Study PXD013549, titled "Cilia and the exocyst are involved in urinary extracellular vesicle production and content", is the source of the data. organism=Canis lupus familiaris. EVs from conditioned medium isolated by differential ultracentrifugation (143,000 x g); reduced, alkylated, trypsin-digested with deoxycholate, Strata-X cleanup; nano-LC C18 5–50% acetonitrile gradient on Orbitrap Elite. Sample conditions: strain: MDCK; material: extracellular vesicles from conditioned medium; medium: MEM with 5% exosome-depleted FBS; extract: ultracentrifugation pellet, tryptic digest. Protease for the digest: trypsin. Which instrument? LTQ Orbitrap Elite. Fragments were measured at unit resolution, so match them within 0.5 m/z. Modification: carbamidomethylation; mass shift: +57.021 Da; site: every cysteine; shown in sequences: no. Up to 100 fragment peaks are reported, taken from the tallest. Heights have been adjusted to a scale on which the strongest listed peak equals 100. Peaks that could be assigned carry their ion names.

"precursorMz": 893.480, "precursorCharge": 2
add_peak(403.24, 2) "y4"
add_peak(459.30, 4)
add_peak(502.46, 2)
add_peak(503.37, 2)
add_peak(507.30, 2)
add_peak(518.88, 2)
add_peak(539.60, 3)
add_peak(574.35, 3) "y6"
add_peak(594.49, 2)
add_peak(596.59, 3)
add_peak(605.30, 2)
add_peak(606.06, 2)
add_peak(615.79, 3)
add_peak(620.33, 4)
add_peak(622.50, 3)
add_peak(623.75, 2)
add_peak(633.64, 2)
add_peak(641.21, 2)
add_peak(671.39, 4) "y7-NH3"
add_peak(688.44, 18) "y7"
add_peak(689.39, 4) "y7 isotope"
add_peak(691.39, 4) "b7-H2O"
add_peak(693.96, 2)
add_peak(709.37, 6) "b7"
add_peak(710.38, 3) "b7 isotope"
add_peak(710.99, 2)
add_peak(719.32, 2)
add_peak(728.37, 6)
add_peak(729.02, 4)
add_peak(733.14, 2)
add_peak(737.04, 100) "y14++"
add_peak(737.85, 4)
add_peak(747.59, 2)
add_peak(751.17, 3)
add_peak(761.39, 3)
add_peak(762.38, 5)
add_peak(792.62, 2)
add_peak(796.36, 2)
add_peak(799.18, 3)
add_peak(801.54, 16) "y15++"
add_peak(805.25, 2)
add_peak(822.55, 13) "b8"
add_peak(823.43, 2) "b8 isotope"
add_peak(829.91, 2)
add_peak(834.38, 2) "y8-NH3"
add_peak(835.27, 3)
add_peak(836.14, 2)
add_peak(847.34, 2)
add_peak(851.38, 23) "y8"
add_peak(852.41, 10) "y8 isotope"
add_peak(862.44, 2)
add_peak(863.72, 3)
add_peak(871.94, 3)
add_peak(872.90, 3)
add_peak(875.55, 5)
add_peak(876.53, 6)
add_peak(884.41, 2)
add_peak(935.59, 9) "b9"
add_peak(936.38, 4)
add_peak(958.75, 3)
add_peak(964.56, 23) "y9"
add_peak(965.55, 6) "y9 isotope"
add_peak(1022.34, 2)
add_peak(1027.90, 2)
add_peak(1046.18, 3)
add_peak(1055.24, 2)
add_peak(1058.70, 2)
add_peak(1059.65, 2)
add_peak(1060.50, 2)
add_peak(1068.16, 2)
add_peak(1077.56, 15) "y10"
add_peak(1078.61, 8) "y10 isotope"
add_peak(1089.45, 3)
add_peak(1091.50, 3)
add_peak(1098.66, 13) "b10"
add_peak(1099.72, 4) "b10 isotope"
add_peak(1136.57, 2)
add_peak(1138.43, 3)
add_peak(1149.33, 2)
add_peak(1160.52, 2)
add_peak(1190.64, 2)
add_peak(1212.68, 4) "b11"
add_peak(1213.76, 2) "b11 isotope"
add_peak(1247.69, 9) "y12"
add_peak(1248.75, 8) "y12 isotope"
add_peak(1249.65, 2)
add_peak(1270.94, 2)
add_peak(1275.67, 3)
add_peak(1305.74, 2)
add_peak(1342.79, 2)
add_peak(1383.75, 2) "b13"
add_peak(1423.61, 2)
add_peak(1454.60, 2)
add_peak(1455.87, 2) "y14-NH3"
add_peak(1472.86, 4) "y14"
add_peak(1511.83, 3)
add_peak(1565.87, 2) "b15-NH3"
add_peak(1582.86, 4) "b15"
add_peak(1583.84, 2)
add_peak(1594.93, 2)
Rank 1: ALEPQGLLLYNGNAQGK (99%)
Modifications: none
Formula: C79H128N22O25
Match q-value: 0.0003